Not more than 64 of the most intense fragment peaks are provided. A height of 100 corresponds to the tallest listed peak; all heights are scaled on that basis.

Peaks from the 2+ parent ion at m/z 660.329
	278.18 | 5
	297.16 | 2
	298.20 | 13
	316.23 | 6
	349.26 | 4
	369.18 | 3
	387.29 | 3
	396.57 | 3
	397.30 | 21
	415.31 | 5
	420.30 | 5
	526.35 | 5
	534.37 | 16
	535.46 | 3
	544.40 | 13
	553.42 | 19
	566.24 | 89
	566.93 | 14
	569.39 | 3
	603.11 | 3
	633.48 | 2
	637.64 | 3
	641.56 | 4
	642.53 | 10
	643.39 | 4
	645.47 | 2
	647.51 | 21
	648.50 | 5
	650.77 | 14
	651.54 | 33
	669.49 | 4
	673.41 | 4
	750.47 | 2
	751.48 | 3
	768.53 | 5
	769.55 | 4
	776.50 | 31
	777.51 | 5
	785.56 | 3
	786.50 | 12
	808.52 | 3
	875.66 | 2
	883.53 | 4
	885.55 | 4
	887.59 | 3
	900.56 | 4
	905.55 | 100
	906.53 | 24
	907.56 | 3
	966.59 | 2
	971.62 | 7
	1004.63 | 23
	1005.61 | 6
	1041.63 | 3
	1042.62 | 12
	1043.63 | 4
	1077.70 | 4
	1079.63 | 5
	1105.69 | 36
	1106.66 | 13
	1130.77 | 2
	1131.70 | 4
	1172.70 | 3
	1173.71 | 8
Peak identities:
m/z 278.18: y2
m/z 349.26: y3
m/z 420.30: y4
m/z 534.37: y5
m/z 647.51: y6
m/z 776.50: y7
m/z 905.55: y8
m/z 1004.63: y9
m/z 1105.69: y10
m/z 553.42: y10++
m/z 316.23: b3
m/z 415.31: b4
m/z 544.40: b5
m/z 673.41: b6
m/z 786.50: b7
m/z 900.56: b8
m/z 971.62: b9
m/z 1042.62: b10
m/z 1173.71: b11
m/z 887.59: y8-H2O
m/z 298.20: b3-H2O
m/z 397.30: b4-H2O
m/z 526.35: b5-H2O
m/z 768.53: b7-H2O
m/z 883.53: b8-NH3
m/z 387.29: a4
m/z 651.54: p-H2O++
m/z 535.46: y5 M+1
m/z 648.50: y6 M+1
m/z 777.51: y7 M+1
m/z 906.53: y8 M+1
m/z 1005.61: y9 M+1
m/z 1043.63: b10 M+1
m/z 1106.66: y10 M+1
Leading candidate: N(+0.98)VTVEEINAAMK [98%]
Molecular formula: C55H94N14O21S; Intensity explained: 70%; Backbone bonds with an ion: 10 of 11; Organism: Clostridioides difficile

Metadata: The origin of the sample is Clostridioides difficile 630. Sample details: strain: 630Δerm; material: cells; extract: cytosolic protein fraction; medium: brain heart infusion (BHI) complex medium; time: late exponential phase; internal standard: 15N-labelled cells grown on 15N-CDCM. Digest: trypsin. Fragmentation: CID; instrument: LTQ Orbitrap Velos. Low-resolution MS/MS; allow 0.5 m/z on fragment masses.